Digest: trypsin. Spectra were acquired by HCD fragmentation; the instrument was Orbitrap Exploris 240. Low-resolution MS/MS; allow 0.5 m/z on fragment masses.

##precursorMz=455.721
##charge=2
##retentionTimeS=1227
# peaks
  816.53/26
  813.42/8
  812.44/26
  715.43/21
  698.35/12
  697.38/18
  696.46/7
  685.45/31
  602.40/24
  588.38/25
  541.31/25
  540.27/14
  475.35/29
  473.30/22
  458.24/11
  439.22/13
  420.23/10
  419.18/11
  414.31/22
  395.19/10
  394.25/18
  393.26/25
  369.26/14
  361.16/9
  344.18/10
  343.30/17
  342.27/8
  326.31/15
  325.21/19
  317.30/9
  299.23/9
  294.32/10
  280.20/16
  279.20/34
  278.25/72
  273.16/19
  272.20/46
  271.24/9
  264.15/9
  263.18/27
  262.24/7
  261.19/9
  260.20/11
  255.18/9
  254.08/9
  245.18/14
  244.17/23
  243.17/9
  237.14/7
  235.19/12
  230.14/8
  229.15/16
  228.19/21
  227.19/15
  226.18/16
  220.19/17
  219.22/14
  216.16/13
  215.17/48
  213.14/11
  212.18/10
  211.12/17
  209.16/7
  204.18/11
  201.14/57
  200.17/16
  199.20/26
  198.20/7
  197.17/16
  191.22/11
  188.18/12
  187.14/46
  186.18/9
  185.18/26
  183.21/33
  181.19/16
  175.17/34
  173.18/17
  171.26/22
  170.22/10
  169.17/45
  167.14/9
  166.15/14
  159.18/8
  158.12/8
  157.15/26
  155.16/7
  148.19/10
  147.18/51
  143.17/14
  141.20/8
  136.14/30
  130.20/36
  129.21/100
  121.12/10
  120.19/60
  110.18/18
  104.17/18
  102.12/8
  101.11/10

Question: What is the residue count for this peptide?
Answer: It contains 8 residues.

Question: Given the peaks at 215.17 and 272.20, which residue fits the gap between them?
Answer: The residue matching the gap of 57.03 is glycine (G), residue mass 57.02.

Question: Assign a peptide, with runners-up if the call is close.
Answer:
* VDGVFDMK [almost certain, 99%]

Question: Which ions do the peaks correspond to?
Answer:
* 104.17 = imm M
* 120.19 = imm F
* 129.21 = y1-H2O
* 147.18 = y1
* 187.14 = a2
* 197.17 = b2-H2O
* 215.17 = b2
* 244.17 = a3
* 254.08 = b3-H2O
* 260.20 = y2-H2O
* 272.20 = b3
* 278.25 = y2
* 393.26 = y3
* 540.27 = y4
* 696.46 = y6